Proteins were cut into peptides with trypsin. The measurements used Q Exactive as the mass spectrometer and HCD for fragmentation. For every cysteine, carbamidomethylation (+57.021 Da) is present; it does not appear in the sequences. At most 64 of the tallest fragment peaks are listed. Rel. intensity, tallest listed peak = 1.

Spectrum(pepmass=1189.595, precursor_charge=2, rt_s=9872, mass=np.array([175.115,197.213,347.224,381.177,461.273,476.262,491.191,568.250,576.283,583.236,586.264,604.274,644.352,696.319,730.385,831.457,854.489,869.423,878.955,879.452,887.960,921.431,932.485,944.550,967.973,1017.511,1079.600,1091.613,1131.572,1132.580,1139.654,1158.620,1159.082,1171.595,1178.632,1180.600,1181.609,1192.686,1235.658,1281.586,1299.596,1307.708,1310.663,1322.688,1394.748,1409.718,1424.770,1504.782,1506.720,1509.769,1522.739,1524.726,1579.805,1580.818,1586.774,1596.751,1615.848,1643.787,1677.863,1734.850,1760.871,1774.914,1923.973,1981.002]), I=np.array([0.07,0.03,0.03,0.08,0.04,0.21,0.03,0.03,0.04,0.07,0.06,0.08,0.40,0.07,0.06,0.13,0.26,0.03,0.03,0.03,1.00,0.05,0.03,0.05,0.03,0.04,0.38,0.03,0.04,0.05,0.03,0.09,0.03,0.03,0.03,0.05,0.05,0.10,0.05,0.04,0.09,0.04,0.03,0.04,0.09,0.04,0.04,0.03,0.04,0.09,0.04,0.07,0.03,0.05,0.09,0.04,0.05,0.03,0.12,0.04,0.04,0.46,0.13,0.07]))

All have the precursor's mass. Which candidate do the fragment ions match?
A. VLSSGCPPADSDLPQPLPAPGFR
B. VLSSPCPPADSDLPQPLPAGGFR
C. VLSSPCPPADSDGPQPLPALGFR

A, which is VLSSGCPPADSDLPQPLPAPGFR.

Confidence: 99%
Assigned peaks: y17++ at 887.960; y17+ at 1774.914; y6+ at 644.352; y10+ at 1079.600; y8+ at 854.489; y4+ at 476.262; y16+ at 1677.863; y11+ at 1192.686; y13+ at 1394.748; b13+ at 1299.596; y14+ at 1509.769; b6+ at 604.274; int. PPAD at 381.177; int. PPADSD at 583.236; b6-H2O+ at 586.264; p-H2O++ at 1180.600; y15+ at 1580.818; a6+ at 576.283; y12+ at 1307.708; b17+ at 1734.850; b13-H2O+ at 1281.586; y17-NH3++ at 879.452; y18++ at 967.973; b9+ at 869.423; y17-H2O++ at 878.955